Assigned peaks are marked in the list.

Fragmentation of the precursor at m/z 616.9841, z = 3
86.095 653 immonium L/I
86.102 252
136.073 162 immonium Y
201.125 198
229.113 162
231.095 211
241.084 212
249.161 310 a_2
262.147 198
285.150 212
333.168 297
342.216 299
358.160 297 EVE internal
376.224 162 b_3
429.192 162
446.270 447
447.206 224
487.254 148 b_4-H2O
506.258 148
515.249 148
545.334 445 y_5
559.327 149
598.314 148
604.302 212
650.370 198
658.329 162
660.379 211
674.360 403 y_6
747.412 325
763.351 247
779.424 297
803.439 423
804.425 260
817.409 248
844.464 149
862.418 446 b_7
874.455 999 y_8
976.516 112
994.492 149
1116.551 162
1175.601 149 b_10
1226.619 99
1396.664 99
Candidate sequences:
1. YLVEVEELAEEVLADK, 90%
Elemental formula: C83H133N17O30; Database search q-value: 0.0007; Source protein: p53 and DNA damage-regulated protein 1 (PDRG1, Q9NUG6); Location: 12-27

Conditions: Species sampled: Homo sapiens. The sample was digested using trypsin. The instrument used was TripleTOF 5600.